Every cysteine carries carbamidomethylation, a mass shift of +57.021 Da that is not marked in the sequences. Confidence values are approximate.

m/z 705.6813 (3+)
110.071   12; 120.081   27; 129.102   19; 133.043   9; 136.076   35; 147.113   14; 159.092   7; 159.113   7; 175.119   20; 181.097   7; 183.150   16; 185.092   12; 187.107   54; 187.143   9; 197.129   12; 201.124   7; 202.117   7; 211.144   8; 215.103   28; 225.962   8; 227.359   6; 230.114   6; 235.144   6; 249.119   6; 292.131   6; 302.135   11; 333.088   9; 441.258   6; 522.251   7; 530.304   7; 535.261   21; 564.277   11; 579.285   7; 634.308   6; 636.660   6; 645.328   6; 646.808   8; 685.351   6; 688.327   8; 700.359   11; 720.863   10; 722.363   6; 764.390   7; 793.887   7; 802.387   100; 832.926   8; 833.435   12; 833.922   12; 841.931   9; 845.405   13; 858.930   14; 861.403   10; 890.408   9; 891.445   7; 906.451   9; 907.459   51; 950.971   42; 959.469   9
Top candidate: DVSPLPVDIPQATDDQVQR plus a sodium ion in place of a proton (+21.982 Da), site not determined (high)
Identified fragments: y(1) at 175.12, internal PL-CO at 183.15, internal SP at 185.09, a(2) at 187.11, internal PV at 197.13, internal PL at 211.14, b(2) at 215.10, b(3) at 302.14, y(4) at 530.30, y(10)²⁺ at 579.29, y(5) at 645.33, y(14)²⁺ at 802.39, b(8) at 845.41, y(15)²⁺ at 858.93, y(7) at 861.40, y(16)²⁺ at 907.46, y(17)²⁺ at 950.97

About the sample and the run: Biological source: Scophthalmus maximus. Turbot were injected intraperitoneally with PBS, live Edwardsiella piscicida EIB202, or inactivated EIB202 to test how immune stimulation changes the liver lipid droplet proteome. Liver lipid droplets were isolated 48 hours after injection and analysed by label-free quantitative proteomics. Sample details: material: liver lipid droplets; time: 48 hours post-injection; treatment: PBS injection (control). Enzyme used for proteolysis: trypsin. For these measurements the instrument was Q Exactive HF and fragmentation was done by HCD.